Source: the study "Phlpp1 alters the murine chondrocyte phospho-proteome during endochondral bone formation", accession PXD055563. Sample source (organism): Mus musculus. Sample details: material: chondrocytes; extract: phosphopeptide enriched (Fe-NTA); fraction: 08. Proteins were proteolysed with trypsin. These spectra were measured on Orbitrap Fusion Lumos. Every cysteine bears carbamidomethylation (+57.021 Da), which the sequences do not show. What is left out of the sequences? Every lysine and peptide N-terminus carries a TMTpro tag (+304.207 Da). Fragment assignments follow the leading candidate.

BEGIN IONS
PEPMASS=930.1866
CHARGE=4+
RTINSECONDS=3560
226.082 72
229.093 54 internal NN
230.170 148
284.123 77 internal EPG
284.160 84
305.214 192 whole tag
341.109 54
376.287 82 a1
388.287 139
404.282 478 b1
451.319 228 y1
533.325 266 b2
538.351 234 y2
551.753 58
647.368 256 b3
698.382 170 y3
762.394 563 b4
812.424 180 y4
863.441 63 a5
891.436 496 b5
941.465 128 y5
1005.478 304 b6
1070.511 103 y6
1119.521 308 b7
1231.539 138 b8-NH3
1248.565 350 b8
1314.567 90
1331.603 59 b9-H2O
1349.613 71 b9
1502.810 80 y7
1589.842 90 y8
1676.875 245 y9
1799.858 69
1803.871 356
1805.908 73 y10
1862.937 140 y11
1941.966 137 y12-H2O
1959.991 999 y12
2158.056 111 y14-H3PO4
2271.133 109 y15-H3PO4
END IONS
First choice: VENDENNETLS(ph)EPGESSKEENCSK [98%]
Mods: phosphorylation on S11 | Elemental formula: C130[13C]21H245N34[15N]6O63PS | Monoisotopic mass: 3716.7182 Da | Mass error: -0.2 ppm | Explained intensity: 86% | Bonds covered: 21 of 23 | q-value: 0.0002 | Stretches of unproven order: L10-E12